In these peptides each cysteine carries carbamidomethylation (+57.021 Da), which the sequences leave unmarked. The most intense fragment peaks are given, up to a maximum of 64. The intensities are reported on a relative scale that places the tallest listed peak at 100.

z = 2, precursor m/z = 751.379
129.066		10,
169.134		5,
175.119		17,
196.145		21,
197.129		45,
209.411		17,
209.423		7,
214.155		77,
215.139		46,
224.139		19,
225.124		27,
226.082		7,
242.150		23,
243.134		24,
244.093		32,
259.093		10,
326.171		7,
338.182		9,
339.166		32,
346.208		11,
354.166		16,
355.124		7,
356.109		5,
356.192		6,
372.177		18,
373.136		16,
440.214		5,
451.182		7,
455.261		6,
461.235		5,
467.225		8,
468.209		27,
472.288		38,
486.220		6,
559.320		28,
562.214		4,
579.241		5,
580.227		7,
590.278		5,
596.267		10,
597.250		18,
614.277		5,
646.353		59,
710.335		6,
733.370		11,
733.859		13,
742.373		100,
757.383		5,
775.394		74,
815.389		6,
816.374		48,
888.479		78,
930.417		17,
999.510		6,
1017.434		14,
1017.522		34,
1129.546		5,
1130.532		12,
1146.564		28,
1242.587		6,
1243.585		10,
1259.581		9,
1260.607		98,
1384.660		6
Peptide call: QINEELESSPSLR
Match confidence: 99%
Alternatives: none
Mods: none | Formula: C62H104N18O25 | Calculated mass: 1500.7420 Da | Bonds covered: 9 of 12 | Taxon: Synechocystis sp. | Neutral mass: 1500.743 Da | Residues the ladder does not order: Q1-I2, P10-L12
Peak identities:
* 742.373 = p-H2O++
* 1260.607 = y11
* 888.479 = y8
* 214.155 = a2
* 775.394 = y7
* 646.353 = y6
* 215.139 = internal EL-CO
* 472.288 = y4
* 1017.522 = y9
* 244.093 = internal NE
* 339.166 = b3-NH3
* 559.320 = y5
* 1146.564 = y10
* 225.124 = b2-NH3
* 468.209 = b4-NH3
* 243.134 = internal EL
* 242.150 = b2
* 224.139 = b2-H2O
* 597.250 = b5-NH3
* 372.177 = internal EEL
* 175.119 = y1
* 373.136 = internal NEE
* 354.166 = internal EEL-H2O
* 596.267 = b5-H2O
* 1243.585 = y11-NH3
* 259.093 = internal EE
* 338.182 = b3-H2O
* 467.225 = b4-H2O
* 226.082 = internal NE-H2O
* 355.124 = internal NEE-H2O
* 999.510 = y9-H2O
* 486.220 = internal INEE
* 356.192 = b3
* 1242.587 = y11-H2O
* 710.335 = b6-NH3
* 455.261 = y4-NH3
* 614.277 = b5
* 1129.546 = y10-NH3
* 757.383 = y7-H2O

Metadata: Source species: Synechocystis sp. PCC 6803 substr. GT-I. Sample details: strain: PCC 6803 substrain GT-I; material: cells; medium: BG-11; setting: turbidostat photobioreactor, artificial day-night light regime, 7% CO2. Protease for the digest: trypsin. Mass spectrometer: Q Exactive HF. Fragmentation method: HCD.